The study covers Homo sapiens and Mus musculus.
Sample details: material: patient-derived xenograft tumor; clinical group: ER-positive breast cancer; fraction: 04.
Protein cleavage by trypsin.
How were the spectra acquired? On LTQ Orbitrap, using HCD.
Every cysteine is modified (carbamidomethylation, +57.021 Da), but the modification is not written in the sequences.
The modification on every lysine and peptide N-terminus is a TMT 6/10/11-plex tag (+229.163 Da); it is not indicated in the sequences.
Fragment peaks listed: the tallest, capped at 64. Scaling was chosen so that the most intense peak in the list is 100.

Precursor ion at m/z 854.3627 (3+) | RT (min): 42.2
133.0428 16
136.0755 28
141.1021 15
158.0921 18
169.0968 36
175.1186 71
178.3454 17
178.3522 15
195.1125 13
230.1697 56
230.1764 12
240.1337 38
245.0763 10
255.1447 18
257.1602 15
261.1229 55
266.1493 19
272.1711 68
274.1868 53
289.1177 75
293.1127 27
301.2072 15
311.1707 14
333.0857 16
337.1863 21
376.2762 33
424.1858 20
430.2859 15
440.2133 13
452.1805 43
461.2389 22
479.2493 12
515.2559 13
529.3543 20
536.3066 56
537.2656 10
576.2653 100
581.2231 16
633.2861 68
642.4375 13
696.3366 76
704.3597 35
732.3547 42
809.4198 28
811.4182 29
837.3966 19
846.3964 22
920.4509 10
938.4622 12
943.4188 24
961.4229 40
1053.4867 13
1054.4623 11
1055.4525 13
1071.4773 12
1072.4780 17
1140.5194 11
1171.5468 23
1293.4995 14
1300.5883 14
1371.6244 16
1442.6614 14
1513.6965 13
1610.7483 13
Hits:
1) ACN[+0.9840]GVNDCGDQSDELCCK (99%)
Chemical formula: C93[13C]8H163N27[15N]2O40S4; Calculated monoisotopic mass: 2560.0704 Da; Error: -1.6 ppm; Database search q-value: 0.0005; Protein match: Complement factor I (Cfi, Q61129); Protein positions: 245-262; Stretches of unproven order: C8-D10
Fragment ions:
* 576.2653 = b3
* 696.3366 = y3
* 633.2861 = b4
* 230.1697 = intact tag
* 536.3066 = y2
* 732.3547 = b5
* 961.4229 = b7
* 704.3597 = a5
* 376.2762 = y1
* 809.4198 = y4
* 943.4188 = b7-H2O
* 846.3964 = b6
* 461.2389 = b2
* 333.0857 = int. CN[+0.9840]G
* 133.0428 = Imm-C(cam)
* 301.2072 = b1
* 1293.4995 = b10
* 1053.4867 = y6
* 938.4622 = y5
* 1140.5194 = y7
* 920.4509 = y5-H2O